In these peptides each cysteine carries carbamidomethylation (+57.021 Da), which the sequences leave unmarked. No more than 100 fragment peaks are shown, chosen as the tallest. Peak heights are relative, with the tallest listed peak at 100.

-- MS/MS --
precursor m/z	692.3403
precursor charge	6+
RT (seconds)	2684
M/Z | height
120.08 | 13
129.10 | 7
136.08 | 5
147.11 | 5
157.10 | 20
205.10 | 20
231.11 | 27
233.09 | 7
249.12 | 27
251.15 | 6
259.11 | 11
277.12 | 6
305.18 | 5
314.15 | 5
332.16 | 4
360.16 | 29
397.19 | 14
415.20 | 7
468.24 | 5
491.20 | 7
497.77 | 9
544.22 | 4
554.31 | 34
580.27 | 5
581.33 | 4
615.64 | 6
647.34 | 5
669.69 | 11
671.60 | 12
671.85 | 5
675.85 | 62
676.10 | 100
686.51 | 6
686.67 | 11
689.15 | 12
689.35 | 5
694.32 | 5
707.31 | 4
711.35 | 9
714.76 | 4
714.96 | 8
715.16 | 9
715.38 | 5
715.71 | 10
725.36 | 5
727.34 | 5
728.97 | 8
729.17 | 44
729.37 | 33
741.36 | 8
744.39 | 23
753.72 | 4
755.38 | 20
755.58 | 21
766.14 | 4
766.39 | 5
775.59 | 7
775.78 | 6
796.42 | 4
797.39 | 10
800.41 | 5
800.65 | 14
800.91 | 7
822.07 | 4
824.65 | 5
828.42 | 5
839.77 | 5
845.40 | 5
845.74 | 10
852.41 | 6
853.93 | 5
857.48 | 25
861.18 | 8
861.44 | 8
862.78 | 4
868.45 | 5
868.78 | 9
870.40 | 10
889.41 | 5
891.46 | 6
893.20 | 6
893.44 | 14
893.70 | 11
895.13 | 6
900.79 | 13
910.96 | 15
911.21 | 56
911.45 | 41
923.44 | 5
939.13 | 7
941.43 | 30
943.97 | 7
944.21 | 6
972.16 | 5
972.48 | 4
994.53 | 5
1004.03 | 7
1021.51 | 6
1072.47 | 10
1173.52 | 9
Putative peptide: EFTMAEIEHFVDPSEKDHPKFQNVADLHLYLYSAK
Conf.: near certain, 99%
Could also be: none in contention
Error: -0.2 ppm
Matched intensity: 26%
Cleavages seen: 19 of 34
From protein: Glycine--tRNA ligase (GARS1, P41250)
Position in protein: 345-379
Observed mass: 4147.998 Da
Matched peaks: imm. F at 120.08 | y1-H2O+ at 129.10 | imm. Y at 136.08 | y1+ at 147.11 | a2+ at 249.12 | b2-H2O+ at 259.11 | b2+ at 277.12 | y3+ at 305.18 | b3-H2O+ at 360.16 | y4+ at 468.24 | b4-H2O+ at 491.20 | y8++ at 497.77 | y9++ at 554.31 | y5+ at 581.33 | y11++ at 647.34 | y17+++ at 669.69 | int. PSEKDH at 694.32 | y18+++ at 715.38 | y18+++ M+1 at 715.71 | y6+ at 744.39 | y19+++ at 753.72 | y20+++ at 796.42 | y7+ at 857.48 | y22+++ at 868.45 | y15++ at 891.46 | y23+++ at 900.79 | y24+++ at 939.13 | y25+++ at 972.16 | y8+ at 994.53 | y17++ at 1004.03

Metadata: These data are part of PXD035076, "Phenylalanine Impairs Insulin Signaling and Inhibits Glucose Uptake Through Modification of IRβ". The sample originates from Homo sapiens. Enzymatic digestion was performed using trypsin. The fragmentation method was HCD, and the measurements were made on Orbitrap Fusion Lumos.